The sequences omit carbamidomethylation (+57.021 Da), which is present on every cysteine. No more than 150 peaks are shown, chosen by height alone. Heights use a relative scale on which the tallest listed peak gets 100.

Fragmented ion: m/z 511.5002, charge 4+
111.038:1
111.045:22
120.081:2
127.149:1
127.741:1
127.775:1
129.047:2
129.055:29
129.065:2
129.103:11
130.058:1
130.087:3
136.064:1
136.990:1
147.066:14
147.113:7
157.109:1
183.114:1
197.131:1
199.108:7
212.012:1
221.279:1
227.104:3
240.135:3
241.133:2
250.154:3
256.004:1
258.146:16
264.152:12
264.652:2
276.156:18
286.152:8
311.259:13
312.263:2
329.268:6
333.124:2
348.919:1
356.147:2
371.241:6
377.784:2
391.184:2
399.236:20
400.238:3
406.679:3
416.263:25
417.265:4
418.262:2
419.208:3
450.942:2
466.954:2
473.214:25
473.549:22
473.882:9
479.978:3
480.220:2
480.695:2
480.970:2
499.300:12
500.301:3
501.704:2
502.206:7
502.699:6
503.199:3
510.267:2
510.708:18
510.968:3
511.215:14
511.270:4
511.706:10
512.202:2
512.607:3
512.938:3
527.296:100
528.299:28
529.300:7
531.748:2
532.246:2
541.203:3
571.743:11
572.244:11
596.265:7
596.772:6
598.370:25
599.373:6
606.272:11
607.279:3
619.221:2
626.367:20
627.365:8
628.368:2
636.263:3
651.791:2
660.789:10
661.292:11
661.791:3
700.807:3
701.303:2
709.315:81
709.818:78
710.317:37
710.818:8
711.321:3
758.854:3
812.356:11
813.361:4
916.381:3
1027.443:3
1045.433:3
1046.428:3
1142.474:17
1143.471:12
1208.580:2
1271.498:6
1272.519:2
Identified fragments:
527.296,b4
709.315,y12^2
709.818,y12^2+i
710.317,y12^2+2i
528.299,b4+i
473.214,y12^3
598.370,a5
473.549,y12^3+i
626.367,b5
399.236,b3
276.156,y2
258.146,y2-H2O
264.152,b4^2
499.300,a4
606.272,y5
661.292,y11^2+i
129.103,y1-H2O
660.789,y11^2
473.882,y12^3+2i
627.365,b5+i
710.818,y12^2+3i
286.152,b2
199.108,internal-PE-CO
529.300,b4+2i
596.265,y10^2
147.113,y1
599.373,a5+i
371.241,a3
596.772,y10^2+i
227.104,internal-PE
130.087,y1-NH3
700.807,y12-NH3^2
758.854,y13^2
607.279,y5+i
661.791,y11^2+2i
400.238,b3+i
500.301,a4+i
356.147,internal-PEE
531.748,y9^2
701.303,y12-NH3^2+i
532.246,y9^2+i
264.652,b4^2+i
628.368,b5+2i
651.791,y11-H2O^2
391.184,y3
197.131,internal-VP
Interpretation: RELQVPEENRADSQDEK
Match confidence: confident
PTMs: none | Chemical formula: C82H135N27O34 | Precursor error: +2.6 ppm | Matched intensity: 66% | Bonds covered: 11 of 16 | Observed mass: 2041.972 Da

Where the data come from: The sample is from Homo sapiens. The protein sample was treated with trypsin for digestion. Note that fragmentation was by HCD.